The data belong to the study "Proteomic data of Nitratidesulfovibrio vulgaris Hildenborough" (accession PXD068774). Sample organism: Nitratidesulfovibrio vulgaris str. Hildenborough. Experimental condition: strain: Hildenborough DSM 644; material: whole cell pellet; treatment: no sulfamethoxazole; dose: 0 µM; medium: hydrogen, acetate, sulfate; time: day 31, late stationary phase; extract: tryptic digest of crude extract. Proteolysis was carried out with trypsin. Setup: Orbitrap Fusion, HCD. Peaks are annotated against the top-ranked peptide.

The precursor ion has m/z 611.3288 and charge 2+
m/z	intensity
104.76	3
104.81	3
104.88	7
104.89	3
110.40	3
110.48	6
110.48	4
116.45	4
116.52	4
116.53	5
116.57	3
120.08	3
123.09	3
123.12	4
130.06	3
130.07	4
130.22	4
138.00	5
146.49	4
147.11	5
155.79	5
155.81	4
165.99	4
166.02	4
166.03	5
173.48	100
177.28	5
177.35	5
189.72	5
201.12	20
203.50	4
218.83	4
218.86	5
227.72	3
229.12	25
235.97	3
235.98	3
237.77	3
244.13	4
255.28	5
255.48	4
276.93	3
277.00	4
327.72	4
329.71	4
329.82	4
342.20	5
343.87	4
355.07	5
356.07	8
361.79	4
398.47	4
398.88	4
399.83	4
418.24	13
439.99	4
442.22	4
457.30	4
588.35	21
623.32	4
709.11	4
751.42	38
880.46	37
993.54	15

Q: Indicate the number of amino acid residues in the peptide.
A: The peptide has 11 residues.

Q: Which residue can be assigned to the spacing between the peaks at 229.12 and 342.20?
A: Measured gap 113.08 versus residue mass 113.08: a match to leucine or isoleucine (L/I).

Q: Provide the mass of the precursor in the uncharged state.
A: The neutral mass is 1220.643 Da, from (m/z − 1.00728) × 2.

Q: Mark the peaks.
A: 201.12 = a2+, 229.12 = b2+, 244.13 = internal SVG, 342.20 = b3+, 418.24 = y4+, 588.35 = y6+, 751.42 = y7+, 880.46 = y8+, 993.54 = y9+

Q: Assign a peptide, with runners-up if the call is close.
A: DLLEYGLSVGR [0.99]

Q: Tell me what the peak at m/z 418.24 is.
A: The signal at m/z 418.24 corresponds to y4+, namely the last 4 residues (SVGR), charge 1+.

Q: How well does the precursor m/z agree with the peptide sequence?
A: The theoretical m/z is 611.3273, which gives an error of +2.4 ppm.

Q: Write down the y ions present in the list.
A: y4, y6, y7, y8 and y9.

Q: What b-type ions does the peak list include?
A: b2 and b3.